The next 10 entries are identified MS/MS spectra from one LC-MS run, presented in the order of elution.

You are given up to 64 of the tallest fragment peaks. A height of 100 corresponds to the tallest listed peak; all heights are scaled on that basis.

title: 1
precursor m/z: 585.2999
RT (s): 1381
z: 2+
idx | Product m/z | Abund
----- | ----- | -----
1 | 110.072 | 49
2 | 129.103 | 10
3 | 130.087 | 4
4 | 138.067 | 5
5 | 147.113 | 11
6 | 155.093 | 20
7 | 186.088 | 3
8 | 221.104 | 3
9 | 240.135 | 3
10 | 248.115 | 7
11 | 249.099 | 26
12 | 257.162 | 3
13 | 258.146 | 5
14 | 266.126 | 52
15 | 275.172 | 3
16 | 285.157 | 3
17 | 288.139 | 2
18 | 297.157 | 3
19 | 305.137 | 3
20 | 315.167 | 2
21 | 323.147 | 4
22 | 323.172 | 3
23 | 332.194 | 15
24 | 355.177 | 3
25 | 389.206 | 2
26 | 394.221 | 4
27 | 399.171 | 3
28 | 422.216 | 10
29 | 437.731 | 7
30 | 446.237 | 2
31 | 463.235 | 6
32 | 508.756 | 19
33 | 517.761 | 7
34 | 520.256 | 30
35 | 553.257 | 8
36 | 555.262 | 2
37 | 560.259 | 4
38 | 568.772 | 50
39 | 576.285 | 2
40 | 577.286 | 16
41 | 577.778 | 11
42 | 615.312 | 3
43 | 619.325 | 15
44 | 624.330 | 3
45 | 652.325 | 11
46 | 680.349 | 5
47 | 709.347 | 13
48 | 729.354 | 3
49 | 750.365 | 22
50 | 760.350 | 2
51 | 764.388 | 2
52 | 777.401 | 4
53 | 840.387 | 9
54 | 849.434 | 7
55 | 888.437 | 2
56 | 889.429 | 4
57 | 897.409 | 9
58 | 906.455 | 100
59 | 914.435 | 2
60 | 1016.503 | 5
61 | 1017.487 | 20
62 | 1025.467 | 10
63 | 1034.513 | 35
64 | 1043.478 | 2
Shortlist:
* AGVNVNPENQK (probable)
Fragment annotation: y1-H2O 129.103, y1-NH3 130.087, y1 147.113, y2-H2O 257.162, y2-NH3 258.146, y2 275.172, precursor-H2O++ 576.285, y5 615.312, y6 729.354

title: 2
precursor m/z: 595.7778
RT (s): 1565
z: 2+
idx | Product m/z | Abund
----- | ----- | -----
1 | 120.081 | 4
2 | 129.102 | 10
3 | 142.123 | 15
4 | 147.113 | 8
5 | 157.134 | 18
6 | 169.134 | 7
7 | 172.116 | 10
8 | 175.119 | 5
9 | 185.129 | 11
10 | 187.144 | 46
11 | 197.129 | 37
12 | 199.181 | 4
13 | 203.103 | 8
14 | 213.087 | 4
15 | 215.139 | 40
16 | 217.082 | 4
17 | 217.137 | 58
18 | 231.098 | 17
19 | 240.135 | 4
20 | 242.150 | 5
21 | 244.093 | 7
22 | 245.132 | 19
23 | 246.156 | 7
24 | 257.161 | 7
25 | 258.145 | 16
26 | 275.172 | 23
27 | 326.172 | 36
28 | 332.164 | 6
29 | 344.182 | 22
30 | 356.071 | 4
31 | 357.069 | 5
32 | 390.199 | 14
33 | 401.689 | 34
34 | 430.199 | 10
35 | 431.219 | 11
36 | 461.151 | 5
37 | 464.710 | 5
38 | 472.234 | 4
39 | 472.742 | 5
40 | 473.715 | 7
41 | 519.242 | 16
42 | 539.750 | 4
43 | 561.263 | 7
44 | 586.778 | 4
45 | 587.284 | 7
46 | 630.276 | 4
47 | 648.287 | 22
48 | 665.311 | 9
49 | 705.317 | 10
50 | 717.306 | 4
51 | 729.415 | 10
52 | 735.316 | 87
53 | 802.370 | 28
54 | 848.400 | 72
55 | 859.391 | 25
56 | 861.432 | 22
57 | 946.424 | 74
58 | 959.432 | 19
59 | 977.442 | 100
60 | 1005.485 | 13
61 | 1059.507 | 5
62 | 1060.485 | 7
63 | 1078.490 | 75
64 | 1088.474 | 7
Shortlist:
* MLSGPGSEGEAR (confident)
Fragment annotation: y1 175.119, a2 217.137, internal LSG-H2O 240.135, b2 245.132, y2 246.156, internal LSG 258.145, b3 332.164, y8++ 401.689, y9++ 430.199, y10-H2O++ 464.710, y10++ 473.715, y5 561.263, precursor-H2O++ 586.778, y7 705.317, y8 802.370, y9 859.391, y10 946.424, y11 1059.507
Looks chimeric with: ITELSEEDQK, charge 2, m/z 596.29; its peaks: y1 147.113, b2 215.139, y2 275.172, b3 344.182, y3 390.199, y4 519.242, y5 648.287, y6 735.316, y7 848.400, y8 977.442, y9 1078.490

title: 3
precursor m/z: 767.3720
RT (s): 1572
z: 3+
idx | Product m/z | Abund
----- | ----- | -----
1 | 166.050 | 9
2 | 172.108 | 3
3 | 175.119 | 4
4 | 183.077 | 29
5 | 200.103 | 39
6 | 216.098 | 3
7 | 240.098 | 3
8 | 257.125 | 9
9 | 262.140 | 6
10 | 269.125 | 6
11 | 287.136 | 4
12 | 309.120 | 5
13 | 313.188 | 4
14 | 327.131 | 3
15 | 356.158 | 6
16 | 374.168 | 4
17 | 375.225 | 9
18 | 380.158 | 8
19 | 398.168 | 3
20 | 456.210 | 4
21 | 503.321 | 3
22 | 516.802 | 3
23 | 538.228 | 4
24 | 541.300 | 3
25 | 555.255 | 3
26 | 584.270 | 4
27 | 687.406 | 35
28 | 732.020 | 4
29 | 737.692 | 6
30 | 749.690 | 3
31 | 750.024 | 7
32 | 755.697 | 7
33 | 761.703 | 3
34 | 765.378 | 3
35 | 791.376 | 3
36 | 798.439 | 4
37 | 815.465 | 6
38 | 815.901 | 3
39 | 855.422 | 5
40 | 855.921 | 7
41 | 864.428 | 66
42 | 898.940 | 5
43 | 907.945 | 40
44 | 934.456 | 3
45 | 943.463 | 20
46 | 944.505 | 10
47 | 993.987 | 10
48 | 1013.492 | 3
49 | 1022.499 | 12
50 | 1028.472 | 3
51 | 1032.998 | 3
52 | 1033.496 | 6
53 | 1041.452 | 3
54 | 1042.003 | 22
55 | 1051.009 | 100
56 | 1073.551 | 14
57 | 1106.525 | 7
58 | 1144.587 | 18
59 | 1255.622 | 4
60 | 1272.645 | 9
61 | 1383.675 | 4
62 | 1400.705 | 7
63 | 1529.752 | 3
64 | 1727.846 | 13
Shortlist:
* AQGGTASPTEQQAEEQPSKLDK (confident)
Fragment annotation: a2 172.108, b2-NH3 183.077, b2 200.103, internal GGT 216.098, b3-NH3 240.098, b3 257.125, y2 262.140, internal GGTA 287.136, internal PSK 313.188, y3 375.225, b5-NH3 398.168, internal PTEQ 456.210, y4 503.321, internal PSKLD 541.300, b7-H2O 555.255, internal PTEQQ 584.270, y6 687.406, precursor-NH3+++ 761.703, y13++ 765.378, y7-NH3 798.439, y7 815.465, y14++ 815.901, y15-H2O++ 855.422, y15-NH3++ 855.921, y15++ 864.428, y16-H2O++ 898.940, y16++ 907.945, y17-H2O++ 934.456, y17++ 943.463, y8 944.505, y18++ 993.987, y19-H2O++ 1013.492, y19++ 1022.499, b11 1028.472, y20-H2O++ 1042.003, y20++ 1051.009, y9 1073.551, y21-NH3++ 1106.525, y10 1144.587, y11-NH3 1255.622, y11 1272.645, y12-NH3 1383.675, y12 1400.705, y13 1529.752, y15 1727.846

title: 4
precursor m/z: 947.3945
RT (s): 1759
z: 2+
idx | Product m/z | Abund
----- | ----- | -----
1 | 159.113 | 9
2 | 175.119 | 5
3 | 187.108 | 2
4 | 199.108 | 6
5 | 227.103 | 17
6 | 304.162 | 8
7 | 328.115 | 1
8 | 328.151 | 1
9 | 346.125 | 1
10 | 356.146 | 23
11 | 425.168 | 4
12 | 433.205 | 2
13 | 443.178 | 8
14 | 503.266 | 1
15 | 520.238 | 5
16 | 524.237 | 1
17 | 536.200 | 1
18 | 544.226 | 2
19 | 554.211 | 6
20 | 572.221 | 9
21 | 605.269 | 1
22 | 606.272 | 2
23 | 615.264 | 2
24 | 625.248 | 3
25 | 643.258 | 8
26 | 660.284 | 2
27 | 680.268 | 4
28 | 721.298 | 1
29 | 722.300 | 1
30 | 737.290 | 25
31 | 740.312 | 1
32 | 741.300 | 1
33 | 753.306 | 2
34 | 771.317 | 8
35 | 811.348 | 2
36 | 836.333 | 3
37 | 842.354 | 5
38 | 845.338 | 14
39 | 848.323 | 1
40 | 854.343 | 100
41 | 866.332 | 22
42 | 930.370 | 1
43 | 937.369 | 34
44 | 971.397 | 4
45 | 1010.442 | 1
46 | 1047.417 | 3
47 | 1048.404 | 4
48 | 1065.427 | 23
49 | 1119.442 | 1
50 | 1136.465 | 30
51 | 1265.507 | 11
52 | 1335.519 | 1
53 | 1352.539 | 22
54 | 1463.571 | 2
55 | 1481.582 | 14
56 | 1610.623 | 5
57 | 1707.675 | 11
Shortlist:
* SVPEESEAQAEGC[Carbamidomethyl]SEER (confident)
Fragment annotation: a2 159.113, y1 175.119, b2 187.108, internal PE-CO 199.108, internal PE 227.103, y2 304.162, internal EES-H2O 328.115, internal EES 346.125, internal PEE 356.146, y3 433.205, internal PEES 443.178, y4 520.238, b5-H2O 524.237, internal PEESE 572.221, internal PEESEA 643.258, y5 680.268, y6 737.290, b7-H2O 740.312, y13++ 741.300, b8-H2O 811.348, y15-H2O++ 845.338, y7-H2O 848.323, y15++ 854.343, y7 866.332, y8 937.369, b10-H2O 1010.442, y9-H2O 1047.417, y9-NH3 1048.404, y9 1065.427, y10-NH3 1119.442, y10 1136.465, y11 1265.507, y12-NH3 1335.519, y12 1352.539, y13-H2O 1463.571, y13 1481.582, y14 1610.623, y15 1707.675

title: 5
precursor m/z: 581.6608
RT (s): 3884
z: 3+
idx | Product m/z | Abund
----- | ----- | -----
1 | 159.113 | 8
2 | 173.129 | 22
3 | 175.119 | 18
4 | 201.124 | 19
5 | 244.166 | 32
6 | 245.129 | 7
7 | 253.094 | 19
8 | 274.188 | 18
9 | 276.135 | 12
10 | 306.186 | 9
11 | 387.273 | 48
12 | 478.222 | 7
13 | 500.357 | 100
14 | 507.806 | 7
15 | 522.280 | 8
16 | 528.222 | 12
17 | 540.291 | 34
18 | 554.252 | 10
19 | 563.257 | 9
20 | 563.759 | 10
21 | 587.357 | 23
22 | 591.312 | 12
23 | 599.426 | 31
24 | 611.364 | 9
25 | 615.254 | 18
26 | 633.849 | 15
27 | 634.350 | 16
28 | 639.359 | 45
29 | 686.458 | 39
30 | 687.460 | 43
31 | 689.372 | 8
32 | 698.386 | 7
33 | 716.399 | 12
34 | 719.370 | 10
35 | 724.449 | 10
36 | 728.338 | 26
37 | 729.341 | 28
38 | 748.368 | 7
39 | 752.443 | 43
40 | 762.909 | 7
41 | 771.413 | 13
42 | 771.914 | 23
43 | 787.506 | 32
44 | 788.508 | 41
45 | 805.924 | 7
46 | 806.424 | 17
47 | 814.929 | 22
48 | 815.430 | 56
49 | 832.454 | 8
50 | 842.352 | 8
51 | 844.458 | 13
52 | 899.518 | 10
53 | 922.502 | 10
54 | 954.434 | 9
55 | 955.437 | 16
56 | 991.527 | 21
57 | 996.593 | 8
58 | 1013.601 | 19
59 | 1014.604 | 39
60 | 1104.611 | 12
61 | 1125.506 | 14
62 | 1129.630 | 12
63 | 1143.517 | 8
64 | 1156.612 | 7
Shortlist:
* ARPNTVIFQEPFVPK (confident)
Fragment annotation: y2 244.166, b5-H2O 522.280, b5 540.291, y5 587.357, a6 611.364, b6 639.359, y6-H2O 698.386, y6 716.399, a7 724.449, b7 752.443, y7 844.458, b8 899.518, y8 991.527, y9 1104.611, b10 1156.612
Looks chimeric with: LSFQHDPETSVLIVR, charge 3, m/z 580.98; its peaks: y1 175.119, b2 201.124, y2 274.188, y3 387.273, y4 500.357, y5 599.426, y6 686.458, b6 728.338, y7 787.506, b8 954.434, y9 1013.601

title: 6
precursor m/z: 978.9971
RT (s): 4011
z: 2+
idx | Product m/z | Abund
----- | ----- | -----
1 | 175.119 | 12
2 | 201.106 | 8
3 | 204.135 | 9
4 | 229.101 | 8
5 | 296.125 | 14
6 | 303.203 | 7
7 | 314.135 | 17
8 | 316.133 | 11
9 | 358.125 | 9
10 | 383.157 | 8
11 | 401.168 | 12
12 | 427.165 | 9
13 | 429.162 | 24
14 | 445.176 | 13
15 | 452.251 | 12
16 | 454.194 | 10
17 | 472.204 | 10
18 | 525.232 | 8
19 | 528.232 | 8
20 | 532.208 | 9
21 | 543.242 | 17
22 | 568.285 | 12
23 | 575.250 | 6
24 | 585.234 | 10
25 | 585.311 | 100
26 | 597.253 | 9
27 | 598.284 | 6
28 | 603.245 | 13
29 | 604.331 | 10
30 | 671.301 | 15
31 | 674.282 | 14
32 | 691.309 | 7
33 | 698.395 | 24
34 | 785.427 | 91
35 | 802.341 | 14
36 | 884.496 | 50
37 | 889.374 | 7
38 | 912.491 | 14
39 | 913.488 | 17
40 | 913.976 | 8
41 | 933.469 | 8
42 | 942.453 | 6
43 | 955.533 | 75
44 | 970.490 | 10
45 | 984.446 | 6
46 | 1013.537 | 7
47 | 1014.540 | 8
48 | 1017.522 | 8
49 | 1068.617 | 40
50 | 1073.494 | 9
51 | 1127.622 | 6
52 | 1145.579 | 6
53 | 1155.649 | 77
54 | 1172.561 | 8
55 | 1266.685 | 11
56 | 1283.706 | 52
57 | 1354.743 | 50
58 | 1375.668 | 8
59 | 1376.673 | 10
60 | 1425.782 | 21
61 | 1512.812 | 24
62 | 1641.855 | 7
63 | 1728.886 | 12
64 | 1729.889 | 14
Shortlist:
* MPSESAAQSLAVSLPNQAR (confident)
Fragment annotation: y1 175.119, a2 201.106, b2 229.101, internal PSE-H2O 296.125, internal PSE 314.135, b3 316.133, internal PSES 401.168, b4-H2O 427.165, b4 445.176, internal PSESA 472.204, b5 532.208, internal PSESAA 543.242, y5-NH3 568.285, a6 575.250, b6-H2O 585.234, y5 585.311, b6 603.245, b7 674.282, y6 698.395, y7 785.427, b8 802.341, y8 884.496, b9 889.374, y9 955.533, precursor-NH3++ 970.490, b10-H2O 984.446, y10 1068.617, b11 1073.494, y11 1155.649, b12 1172.561, y12-NH3 1266.685, y12 1283.706, y13 1354.743, y14 1425.782, y15 1512.812, y16 1641.855, y17 1728.886, y17 isotope 1729.889
Looks chimeric with: MTDSFTEQADQVTAEVGK, charge 2, m/z 978.95; its peaks: y2 204.135, y3 303.203, y6 604.331, y10 1017.522, y11 1145.579, y13 1375.668

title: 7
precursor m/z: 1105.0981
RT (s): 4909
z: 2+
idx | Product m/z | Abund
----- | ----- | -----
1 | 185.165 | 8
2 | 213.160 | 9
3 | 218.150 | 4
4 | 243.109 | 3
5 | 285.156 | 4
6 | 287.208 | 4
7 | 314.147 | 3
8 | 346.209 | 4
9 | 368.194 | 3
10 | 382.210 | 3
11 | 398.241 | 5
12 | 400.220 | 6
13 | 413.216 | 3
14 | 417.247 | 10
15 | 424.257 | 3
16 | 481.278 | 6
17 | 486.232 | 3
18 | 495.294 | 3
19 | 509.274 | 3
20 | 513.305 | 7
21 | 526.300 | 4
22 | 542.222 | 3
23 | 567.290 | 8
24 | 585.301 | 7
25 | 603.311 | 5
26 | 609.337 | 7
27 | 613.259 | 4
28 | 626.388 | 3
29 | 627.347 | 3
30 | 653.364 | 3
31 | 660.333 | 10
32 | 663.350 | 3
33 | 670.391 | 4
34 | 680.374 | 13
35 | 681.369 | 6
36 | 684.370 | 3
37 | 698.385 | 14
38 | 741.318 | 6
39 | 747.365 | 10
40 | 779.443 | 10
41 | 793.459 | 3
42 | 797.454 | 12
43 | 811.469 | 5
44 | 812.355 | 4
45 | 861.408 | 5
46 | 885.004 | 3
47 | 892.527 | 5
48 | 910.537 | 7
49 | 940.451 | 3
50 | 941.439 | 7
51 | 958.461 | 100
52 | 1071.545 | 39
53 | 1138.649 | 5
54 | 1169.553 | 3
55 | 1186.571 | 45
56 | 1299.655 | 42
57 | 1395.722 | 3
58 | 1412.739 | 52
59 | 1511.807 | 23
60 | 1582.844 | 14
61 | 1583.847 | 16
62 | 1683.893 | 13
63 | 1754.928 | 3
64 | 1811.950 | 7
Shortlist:
* LVGQGATAVLLDLPNSGGEAQAK (confident)
Fragment annotation: a2 185.165, b2 213.160, y2 218.150, internal GQG 243.109, internal VGQ 285.156, internal GQGA 314.147, y3 346.209, b4 398.241, y4-NH3 400.220, y4 417.247, b6-NH3 509.274, b6 526.300, internal PNSGGE 542.222, y6-H2O 585.301, y6 603.311, b7-H2O 609.337, b7 627.347, y7 660.333, a8 670.391, b8-H2O 680.374, b8 698.385, y8 747.365, b9-H2O 779.443, b9 797.454, y9 861.408, b10-H2O 892.527, b10 910.537, y10-H2O 940.451, y10-NH3 941.439, y10 958.461, y11 1071.545, b12 1138.649, y12-NH3 1169.553, y12 1186.571, y13 1299.655, y14-NH3 1395.722, y14 1412.739, y15 1511.807, y16 1582.844, y16 isotope 1583.847, y17 1683.893, y18 1754.928, y19 1811.950

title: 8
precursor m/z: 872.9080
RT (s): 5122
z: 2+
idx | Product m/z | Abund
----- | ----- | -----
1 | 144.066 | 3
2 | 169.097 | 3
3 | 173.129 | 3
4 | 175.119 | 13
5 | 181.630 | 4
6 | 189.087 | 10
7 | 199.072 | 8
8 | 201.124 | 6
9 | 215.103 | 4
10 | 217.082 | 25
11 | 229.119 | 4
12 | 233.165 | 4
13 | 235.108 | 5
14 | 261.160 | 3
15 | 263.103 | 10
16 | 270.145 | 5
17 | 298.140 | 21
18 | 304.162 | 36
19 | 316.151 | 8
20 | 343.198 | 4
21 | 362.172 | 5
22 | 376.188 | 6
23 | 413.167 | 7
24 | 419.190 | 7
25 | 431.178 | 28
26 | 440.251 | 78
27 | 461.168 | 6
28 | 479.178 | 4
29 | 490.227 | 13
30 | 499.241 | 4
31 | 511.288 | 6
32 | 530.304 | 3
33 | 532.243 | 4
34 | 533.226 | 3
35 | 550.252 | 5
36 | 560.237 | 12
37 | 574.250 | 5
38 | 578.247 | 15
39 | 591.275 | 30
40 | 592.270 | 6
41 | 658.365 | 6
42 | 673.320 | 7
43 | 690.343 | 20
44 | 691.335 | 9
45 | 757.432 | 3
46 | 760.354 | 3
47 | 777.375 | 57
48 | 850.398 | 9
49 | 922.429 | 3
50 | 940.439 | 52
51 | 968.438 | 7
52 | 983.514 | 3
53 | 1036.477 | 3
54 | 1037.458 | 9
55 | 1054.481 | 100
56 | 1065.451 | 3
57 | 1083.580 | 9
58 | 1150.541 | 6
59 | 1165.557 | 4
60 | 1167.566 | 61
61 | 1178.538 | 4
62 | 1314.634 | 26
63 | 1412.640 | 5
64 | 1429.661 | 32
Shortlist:
* DTVDFLNYSVTADER (confident)
Fragment annotation: internal TV-CO 173.129, y1 175.119, a2 189.087, b2-H2O 199.072, internal TV 201.124, internal VD 215.103, b2 217.082, internal FL-CO 233.165, internal DF-CO 235.108, internal FL 261.160, internal DF 263.103, b3-H2O 298.140, y2 304.162, b3 316.151, internal VDF 362.172, internal DFL 376.188, b4-H2O 413.167, y3 419.190, b4 431.178, y4 490.227, a5 550.252, b5-H2O 560.237, y5-NH3 574.250, b5 578.247, y5 591.275, b6-H2O 673.320, y6 690.343, b6 691.335, y7-NH3 760.354, y7 777.375, y8-H2O 922.429, y8 940.439, b8 968.438, y9-H2O 1036.477, b9-H2O 1037.458, y9 1054.481, y10-NH3 1150.541, y10 1167.566, y11 1314.634, y12-NH3 1412.640, y12 1429.661

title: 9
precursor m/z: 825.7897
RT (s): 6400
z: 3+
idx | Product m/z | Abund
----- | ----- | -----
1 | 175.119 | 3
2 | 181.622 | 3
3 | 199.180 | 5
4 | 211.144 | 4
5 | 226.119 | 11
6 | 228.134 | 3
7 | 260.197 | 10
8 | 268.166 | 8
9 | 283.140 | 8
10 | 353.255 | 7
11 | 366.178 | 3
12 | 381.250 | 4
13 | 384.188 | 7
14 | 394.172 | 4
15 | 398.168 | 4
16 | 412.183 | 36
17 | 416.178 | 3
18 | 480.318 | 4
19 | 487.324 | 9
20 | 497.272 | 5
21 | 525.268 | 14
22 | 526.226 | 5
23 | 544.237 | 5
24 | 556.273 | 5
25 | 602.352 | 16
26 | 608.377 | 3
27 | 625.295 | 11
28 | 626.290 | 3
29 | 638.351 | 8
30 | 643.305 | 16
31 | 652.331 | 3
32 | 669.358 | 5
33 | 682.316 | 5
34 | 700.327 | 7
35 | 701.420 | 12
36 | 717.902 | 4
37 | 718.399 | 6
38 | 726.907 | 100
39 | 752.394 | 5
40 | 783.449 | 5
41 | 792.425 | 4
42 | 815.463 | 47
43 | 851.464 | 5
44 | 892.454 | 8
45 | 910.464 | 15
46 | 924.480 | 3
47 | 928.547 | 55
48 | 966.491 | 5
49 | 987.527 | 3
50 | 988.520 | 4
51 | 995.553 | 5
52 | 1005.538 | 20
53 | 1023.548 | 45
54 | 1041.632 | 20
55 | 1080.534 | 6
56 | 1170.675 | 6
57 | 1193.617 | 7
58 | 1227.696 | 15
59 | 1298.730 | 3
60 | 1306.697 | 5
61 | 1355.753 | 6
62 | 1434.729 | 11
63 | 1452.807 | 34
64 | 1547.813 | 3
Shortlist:
* GTEGAQVGPLIPGAGEIINVDNIIK (confident)
Fragment annotation: internal PL 211.144, internal PGA 226.119, internal QV 228.134, y2 260.197, internal GPL 268.166, internal PGAG 283.140, internal GPLI 381.250, b5-H2O 398.168, internal PGAGE 412.183, b5 416.178, y4 487.324, internal PGAGEI 525.268, b6-H2O 526.226, b6 544.237, y5 602.352, b7-H2O 625.295, b7 643.305, b8-H2O 682.316, b8 700.327, y6 701.420, y14-H2O++ 717.902, y14-NH3++ 718.399, y14++ 726.907, y15++ 783.449, y7 815.463, b10-H2O 892.454, b10 910.464, y8 928.547, a11 995.553, b11-H2O 1005.538, b11 1023.548, y9 1041.632, y10 1170.675, y11 1227.696, y12 1298.730, y13 1355.753, b16 1434.729, y14 1452.807, b17 1547.813

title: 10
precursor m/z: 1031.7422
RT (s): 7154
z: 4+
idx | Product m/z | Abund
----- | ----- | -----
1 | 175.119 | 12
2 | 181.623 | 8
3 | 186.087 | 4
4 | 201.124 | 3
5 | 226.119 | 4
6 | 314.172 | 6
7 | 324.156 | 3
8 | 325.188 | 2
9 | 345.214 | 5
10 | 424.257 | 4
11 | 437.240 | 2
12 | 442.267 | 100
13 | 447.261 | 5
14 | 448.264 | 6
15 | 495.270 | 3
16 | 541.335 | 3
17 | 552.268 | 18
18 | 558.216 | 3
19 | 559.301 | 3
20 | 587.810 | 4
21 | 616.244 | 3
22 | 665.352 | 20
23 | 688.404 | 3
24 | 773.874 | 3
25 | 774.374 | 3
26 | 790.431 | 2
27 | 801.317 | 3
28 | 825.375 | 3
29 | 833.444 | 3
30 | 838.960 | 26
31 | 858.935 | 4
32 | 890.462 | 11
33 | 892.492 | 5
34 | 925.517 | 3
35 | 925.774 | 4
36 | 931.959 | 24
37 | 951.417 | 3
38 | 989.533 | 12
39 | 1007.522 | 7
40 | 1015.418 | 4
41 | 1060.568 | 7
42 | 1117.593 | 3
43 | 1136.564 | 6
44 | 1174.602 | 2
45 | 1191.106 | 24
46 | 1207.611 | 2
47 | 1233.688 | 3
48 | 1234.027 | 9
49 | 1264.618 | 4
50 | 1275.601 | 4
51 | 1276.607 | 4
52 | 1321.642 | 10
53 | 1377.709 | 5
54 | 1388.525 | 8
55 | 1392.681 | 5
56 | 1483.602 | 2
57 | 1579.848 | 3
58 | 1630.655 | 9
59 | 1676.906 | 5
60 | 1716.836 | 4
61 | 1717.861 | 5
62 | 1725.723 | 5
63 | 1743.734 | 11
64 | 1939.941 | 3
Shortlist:
* GQEEGGGWDVEEDLELPPELDIPAGVAGGAEDGFFVPPTK (probable)
Fragment annotation: b2 186.087, internal PAG 226.119, internal PPE 324.156, internal PAGV 325.188, y3 345.214, y4-H2O 424.257, internal ELPP 437.240, y4 442.267, y5 541.335, internal PPELD 552.268, b6 558.216, internal PPELDI 665.352, y6 688.404, b8 801.317, y18++ 858.935, y8 892.492, y9 1007.522, b10 1015.418, y10 1136.564, y24++ 1191.106, y11 1207.611, y12 1264.618, y13 1321.642, b13 1388.525, y14 1392.681, b14-H2O 1483.602, b15 1630.655, b16-H2O 1725.723, b16 1743.734

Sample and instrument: The biological material was derived from Cricetulus griseus. The sample: strain: CHO-K1GS (non-antibody producing); material: cell pellet; medium: CD FortiCHO with 4 mM L-glutamine; treatment: cycloheximide before harvest; dose: 100 µg/ml for 5 min; time: 96 h (exponential phase). Digested with trypsin. Setup: Orbitrap Eclipse, HCD.